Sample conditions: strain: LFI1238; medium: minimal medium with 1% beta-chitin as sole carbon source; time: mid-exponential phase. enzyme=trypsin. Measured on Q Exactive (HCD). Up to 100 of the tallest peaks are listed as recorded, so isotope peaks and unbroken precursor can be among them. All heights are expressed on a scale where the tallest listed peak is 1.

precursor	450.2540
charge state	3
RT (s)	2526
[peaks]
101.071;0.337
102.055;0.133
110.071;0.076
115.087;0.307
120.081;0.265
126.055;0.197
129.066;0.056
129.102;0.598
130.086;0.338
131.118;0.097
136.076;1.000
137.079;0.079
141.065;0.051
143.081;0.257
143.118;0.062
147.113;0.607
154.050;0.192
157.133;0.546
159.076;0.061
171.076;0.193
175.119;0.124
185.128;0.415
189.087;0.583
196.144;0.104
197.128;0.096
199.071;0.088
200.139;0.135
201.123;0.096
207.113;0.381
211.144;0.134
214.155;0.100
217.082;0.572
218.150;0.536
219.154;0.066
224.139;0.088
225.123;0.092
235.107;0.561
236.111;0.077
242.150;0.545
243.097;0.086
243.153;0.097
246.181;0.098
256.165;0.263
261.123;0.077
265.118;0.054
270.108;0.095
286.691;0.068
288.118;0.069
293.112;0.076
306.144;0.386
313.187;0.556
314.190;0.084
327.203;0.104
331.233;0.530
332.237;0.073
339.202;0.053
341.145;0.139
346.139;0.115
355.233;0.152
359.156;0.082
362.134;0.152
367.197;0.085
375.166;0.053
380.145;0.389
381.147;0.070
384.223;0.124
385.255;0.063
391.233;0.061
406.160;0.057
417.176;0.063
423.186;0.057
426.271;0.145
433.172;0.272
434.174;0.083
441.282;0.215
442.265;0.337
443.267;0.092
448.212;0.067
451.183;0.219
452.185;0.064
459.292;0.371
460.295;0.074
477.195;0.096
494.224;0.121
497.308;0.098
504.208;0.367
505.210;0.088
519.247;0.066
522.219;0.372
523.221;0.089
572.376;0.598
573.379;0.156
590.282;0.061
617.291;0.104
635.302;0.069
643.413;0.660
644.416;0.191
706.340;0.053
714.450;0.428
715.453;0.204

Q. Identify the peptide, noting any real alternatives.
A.
- SEYAALAALQLAK | 99%

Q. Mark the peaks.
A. 147.113 = y1, 218.150 = y2, 331.233 = y3, 459.292 = y4, 572.376 = y5, 286.691 = y5^2, 643.413 = y6, 714.450 = y7, 217.082 = b2, 380.145 = b3, 522.219 = b5, 635.302 = b6, 706.340 = b7, 129.102 = y1-H2O, 130.086 = y1-NH3, 200.139 = y2-H2O, 201.123 = y2-NH3, 441.282 = y4-H2O, 442.265 = y4-NH3, 199.071 = b2-H2O, 362.134 = b3-H2O, 433.172 = b4-H2O, 504.208 = b5-H2O, 617.291 = b6-H2O, 189.087 = a2, 494.224 = a5, 115.087 = internal-AA-CO, 143.081 = internal-AA, 157.133 = internal-AL-CO, 185.128 = internal-AL, 207.113 = internal-YA-CO, 214.155 = internal-LQ-CO, 235.107 = internal-YA, 242.150 = internal-LQ, 256.165 = internal-AAL, 265.118 = internal-EY-CO, 293.112 = internal-EY, 306.144 = internal-YAA, 313.187 = internal-ALQ, 327.203 = internal-AALA, 355.233 = internal-LQL, 384.223 = internal-AALQ, 426.271 = internal-ALQL, 101.071 = imm. Q, 102.055 = imm. E, 136.076 = imm. Y, 137.079 = imm. Y M+1, 219.154 = y2 M+1, 236.111 = internal-YA M+1, 243.153 = internal-LQ M+1, 314.190 = internal-ALQ M+1, 332.237 = y3 M+1, 381.147 = b3 M+1, 434.174 = b4-H2O M+1, 443.267 = y4-NH3 M+1, 460.295 = y4 M+1, 505.210 = b5-H2O M+1, 523.221 = b5 M+1, 573.379 = y5 M+1, 644.416 = y6 M+1, 715.453 = y7 M+1

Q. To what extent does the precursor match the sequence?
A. Error +0.3 ppm vs. calculated m/z 450.2539.

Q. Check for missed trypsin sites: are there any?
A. None.